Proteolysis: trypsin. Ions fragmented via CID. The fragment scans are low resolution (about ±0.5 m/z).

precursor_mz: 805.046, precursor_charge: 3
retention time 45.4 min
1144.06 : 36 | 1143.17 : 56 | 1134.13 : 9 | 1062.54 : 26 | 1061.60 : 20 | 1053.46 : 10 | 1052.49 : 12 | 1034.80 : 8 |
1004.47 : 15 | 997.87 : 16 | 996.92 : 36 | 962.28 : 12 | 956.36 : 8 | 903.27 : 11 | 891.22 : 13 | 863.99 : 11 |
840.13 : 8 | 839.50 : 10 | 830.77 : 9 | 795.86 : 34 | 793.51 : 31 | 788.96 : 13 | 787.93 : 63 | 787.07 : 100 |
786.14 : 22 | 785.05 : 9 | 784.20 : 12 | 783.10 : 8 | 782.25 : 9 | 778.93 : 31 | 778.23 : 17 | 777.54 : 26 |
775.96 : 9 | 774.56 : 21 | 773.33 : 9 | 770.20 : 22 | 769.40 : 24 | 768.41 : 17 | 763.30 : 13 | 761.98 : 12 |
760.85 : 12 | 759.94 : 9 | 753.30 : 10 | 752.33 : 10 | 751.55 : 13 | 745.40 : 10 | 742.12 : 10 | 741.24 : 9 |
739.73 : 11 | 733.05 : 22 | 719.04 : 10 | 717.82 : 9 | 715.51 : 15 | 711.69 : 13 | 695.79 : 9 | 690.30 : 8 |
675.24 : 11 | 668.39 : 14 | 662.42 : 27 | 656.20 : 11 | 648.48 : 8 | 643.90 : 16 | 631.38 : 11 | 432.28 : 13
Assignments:
432.28  y3 +REK
675.24  y5 +QD
891.22  y7 +SE
1004.47  y8 +L
668.39  y11^2 +SML
717.82  y12^2 +V
839.50  y14^2 +QD
996.92  y17^2 +AED
1061.60  y18^2 +E
1143.17  y19^2 +Y
1134.13  b19^2 or y19-18^2
Call: KYEAEDQDVSMLLSEQDREK (0.99)
Mods: none | Calculated monoisotopic mass: 2412.1115 Da | Explained intensity: 18% | Backbone bonds with an ion: 10 of 19 | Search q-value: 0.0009 | Measured neutral mass: 2412.116 Da